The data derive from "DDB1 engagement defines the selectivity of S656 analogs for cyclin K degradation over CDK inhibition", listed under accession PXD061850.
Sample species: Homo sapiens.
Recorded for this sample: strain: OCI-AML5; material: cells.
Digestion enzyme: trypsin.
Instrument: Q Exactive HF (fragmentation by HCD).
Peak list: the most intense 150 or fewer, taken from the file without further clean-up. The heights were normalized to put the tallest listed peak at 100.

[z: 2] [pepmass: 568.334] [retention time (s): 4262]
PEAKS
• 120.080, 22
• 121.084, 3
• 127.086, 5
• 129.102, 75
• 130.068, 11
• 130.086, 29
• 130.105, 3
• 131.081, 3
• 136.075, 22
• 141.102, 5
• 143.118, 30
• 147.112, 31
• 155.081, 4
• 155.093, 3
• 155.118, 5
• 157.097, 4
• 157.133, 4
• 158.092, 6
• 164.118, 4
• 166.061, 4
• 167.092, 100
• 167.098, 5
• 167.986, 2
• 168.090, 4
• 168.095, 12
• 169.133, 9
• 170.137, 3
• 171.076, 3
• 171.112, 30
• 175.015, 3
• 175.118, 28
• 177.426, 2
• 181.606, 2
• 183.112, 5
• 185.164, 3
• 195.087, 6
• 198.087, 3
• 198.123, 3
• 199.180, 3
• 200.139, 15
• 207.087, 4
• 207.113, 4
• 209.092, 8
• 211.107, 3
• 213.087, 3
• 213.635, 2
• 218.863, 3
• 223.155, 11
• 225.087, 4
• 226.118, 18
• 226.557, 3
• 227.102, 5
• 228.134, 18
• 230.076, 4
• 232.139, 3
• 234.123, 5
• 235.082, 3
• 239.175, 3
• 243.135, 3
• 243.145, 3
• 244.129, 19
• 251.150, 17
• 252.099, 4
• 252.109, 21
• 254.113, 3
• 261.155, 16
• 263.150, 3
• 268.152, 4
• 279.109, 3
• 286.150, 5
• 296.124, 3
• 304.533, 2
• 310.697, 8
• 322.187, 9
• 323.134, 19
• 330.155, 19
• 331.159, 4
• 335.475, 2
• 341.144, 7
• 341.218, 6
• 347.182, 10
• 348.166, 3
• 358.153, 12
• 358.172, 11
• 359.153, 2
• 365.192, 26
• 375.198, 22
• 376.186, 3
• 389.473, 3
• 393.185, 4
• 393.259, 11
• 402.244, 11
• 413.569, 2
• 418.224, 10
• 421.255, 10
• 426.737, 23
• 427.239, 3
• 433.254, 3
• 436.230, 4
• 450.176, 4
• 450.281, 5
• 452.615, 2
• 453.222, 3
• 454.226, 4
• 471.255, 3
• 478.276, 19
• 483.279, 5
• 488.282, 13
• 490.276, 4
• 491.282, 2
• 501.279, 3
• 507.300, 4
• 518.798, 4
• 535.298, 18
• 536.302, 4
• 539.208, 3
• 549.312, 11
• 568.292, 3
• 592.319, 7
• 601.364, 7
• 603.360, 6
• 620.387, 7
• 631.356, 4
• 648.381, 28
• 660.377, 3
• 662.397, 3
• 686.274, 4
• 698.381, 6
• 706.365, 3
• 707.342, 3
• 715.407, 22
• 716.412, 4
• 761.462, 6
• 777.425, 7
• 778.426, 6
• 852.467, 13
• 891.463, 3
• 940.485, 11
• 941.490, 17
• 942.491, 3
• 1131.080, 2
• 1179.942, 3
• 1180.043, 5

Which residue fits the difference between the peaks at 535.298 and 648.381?
Observed 113.083, residue mass 113.084, matched to leucine or isoleucine (L/I).

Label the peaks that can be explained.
{"129.102": "y1-18", "130.086": "y1-17", "130.105": "y1-18 M+1", "143.118": "a2", "147.112": "y1", "171.112": "b2", "243.145": "y2-18", "244.129": "y2-17", "261.155": "y2", "268.152": "b5^2", "322.187": "internal ALH", "341.218": "internal NLI", "358.172": "y3-17", "365.192": "internal LHN", "375.198": "y3", "393.259": "a4", "418.224": "y7-17^2", "421.255": "b4", "426.737": "y7^2", "427.239": "y7^2 M+1", "436.230": "internal ALHN", "471.255": "y4-17", "478.276": "internal LHNL", "483.279": "y8^2", "488.282": "y4", "507.300": "a5", "518.798": "y9^2", "535.298": "b5", "536.302": "b5 M+1", "601.364": "y5", "620.387": "a6", "631.356": "b6-17", "648.381": "b6", "698.381": "y6-17", "715.407": "y6", "716.412": "y6 M+1", "761.462": "b7", "852.467": "y7"}

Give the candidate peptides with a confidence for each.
{"VALHNLINNK": 0.99}

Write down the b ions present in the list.
b2, b4, b5, b6 and b7.

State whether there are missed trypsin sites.
Missed cleavages: none.

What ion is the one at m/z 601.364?
The ion y5 gives the peak at m/z 601.364; it corresponds to the last 5 residues (LINNK), charge 1+.

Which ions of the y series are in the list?
y1, y2, y3, y4, y5, y6, y7, y8 and y9.